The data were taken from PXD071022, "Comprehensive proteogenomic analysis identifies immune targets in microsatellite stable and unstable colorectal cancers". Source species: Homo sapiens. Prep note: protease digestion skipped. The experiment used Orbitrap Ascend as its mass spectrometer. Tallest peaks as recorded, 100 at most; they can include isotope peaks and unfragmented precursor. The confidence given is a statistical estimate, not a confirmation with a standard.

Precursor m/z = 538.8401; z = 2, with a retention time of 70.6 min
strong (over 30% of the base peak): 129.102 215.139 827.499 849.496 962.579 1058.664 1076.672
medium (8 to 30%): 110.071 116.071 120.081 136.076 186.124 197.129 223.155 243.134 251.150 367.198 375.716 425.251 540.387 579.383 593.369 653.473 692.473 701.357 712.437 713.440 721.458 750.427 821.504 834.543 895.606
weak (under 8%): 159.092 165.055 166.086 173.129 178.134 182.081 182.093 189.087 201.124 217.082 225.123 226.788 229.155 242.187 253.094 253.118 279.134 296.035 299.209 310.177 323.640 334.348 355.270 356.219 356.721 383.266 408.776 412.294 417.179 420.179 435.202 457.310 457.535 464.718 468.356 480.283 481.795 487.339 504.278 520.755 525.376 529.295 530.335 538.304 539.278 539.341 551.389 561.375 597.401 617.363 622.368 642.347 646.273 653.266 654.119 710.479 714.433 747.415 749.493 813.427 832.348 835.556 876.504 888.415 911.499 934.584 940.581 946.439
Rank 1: EIIKIIGKY (prob. 0.99)
Modifications: none
Molecular formula: C52H89N11O13
Theoretical neutral mass: 1075.6641 Da
Mass error: +1.4 ppm
Intensity explained: 32%
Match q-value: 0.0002
Protein: Protein furry homolog-like (FRYL, O94915)
Location: 2225-2233
Order not shown by the fragments: E1-I2
Fragment annotation: 136.076 = immonium Y; 182.081 = y1; 215.139 = a2; 225.123 = b2-18; 243.134 = b2; 299.209 = int. IGK; 310.177 = y2; 355.270 = int. IIK; 356.219 = b3; 367.198 = y3; 412.294 = int. KIIG; 468.356 = int. IIKI; 480.283 = y4; 530.335 = p-17^2; 579.383 = b5-18; 593.369 = y5; 597.401 = b5; 692.473 = b6-18; 710.479 = b6; 721.458 = y6; 749.493 = b7-18; 834.543 = y7; 895.606 = b8; 1076.672 = p